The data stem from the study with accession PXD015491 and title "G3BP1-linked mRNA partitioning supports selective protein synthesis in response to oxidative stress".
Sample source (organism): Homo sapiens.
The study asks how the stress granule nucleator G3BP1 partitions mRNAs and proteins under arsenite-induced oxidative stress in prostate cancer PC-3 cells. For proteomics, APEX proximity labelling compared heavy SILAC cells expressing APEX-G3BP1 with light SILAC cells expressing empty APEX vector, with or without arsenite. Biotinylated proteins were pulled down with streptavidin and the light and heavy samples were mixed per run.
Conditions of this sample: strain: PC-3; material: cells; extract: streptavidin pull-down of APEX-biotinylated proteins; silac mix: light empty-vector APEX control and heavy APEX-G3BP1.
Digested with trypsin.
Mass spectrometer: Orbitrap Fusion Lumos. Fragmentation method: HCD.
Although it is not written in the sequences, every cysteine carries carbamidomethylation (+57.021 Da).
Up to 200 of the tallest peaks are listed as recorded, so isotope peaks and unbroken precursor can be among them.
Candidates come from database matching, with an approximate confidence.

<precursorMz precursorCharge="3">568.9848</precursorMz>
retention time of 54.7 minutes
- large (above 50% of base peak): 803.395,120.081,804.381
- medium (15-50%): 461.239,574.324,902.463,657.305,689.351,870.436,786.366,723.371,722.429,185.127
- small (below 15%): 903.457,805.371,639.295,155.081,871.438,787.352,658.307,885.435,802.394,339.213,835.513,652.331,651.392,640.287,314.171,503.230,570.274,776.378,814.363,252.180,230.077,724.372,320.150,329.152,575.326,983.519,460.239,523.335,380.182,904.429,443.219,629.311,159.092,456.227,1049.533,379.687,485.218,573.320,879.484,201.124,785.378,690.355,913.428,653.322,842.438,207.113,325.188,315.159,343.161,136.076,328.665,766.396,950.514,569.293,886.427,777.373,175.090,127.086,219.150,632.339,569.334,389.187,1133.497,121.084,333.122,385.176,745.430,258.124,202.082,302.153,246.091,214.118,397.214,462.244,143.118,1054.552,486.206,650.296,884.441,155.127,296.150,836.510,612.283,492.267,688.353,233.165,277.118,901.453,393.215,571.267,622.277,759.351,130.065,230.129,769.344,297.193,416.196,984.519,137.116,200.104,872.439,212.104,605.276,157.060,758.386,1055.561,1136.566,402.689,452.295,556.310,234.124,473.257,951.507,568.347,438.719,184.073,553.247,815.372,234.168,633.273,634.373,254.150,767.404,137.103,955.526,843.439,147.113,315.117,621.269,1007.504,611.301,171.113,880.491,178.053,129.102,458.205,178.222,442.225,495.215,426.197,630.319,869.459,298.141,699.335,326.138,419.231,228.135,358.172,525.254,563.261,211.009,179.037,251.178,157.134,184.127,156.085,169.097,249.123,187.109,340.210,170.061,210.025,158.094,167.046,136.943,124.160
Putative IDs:
#1 R[+10.0083]QELDAFLAQALSPK[+8.0142] - 99%
Theoretical neutral mass: 1703.9325 Da
Mass error: +0.0 ppm
Bond coverage: 10 of 14
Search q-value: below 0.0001
Neutral mass: 1703.933 Da
Peaks accounted for: imm. F = 120.081, imm. F isotope = 121.084, y1-H2O = 137.116, y1 = 155.127, y2-H2O = 234.168, y2 = 252.180, y3 = 339.213, y4 = 452.295, b8 2+ = 492.267, y5 = 523.335, y6 = 651.392, b5 = 652.331, y7 = 722.429, b6 = 723.371, b6 isotope = 724.372, y8 = 835.513, y8 isotope = 836.510, a7 = 842.438, a7 isotope = 843.439, b7 = 870.436, b7 isotope = 871.438, b7 2nd isotope = 872.439, a8 = 955.526, b8 = 983.519, b8 isotope = 984.519, b9 = 1054.552, b9 isotope = 1055.561